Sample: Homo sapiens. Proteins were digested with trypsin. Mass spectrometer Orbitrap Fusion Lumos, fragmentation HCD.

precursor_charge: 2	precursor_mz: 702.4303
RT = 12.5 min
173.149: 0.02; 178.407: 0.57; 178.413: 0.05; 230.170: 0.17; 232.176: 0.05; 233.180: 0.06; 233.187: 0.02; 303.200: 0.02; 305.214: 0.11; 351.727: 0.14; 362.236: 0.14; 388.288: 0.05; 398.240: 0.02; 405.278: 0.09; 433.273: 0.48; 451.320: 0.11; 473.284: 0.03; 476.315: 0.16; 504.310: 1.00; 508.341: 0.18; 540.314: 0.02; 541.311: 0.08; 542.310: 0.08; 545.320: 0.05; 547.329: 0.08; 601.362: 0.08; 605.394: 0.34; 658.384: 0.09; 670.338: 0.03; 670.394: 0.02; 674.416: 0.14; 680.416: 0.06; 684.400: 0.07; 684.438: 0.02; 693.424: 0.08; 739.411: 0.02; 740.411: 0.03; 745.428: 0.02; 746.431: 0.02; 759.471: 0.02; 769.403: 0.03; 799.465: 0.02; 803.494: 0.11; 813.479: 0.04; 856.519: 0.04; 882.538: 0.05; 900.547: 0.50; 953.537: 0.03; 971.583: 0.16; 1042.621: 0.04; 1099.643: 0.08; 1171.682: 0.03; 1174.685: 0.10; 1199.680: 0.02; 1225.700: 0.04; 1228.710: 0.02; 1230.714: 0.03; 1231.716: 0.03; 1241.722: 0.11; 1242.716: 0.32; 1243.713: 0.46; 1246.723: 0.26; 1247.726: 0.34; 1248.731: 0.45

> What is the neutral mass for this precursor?
Take the m/z, subtract 1.00728, multiply what remains by 2, and you get 1402.846 Da.

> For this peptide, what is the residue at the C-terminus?
Lysine, i.e. K.

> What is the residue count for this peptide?
Residues: 9.

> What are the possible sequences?
1) (tmtpro)-GAAPTPPGK(tmtpro) 99%

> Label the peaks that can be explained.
[(504.310, "b(3)"), (900.547, "y(6)"), (433.273, "b(2)"), (605.394, "y(3)"), (508.341, "y(2)"), (476.315, "a(3)"), (971.583, "y(7)"), (351.727, "y(4)²⁺"), (362.236, "b(1)"), (305.214, "whole tag"), (451.320, "y(1)"), (803.494, "y(5)"), (405.278, "a(2)"), (693.424, "precursor-H2O²⁺"), (601.362, "b(4)"), (684.400, "b(5)-H2O"), (882.538, "y(6)-H2O"), (1042.621, "y(8)"), (953.537, "b(8)"), (684.438, "y(4)-H2O"), (799.465, "b(6)")]

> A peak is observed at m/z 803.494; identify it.
The peak at m/z 803.494 is assigned to y(5), which represents the last 5 residues (TPPGK), charge 1+.

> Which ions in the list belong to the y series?
y1, y2, y3, y4, y5, y6, y7 and y8.

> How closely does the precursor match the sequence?
Calc. m/z 702.4287, error +2.2 ppm.

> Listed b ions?
b1, b2, b3, b4, b6 and b8.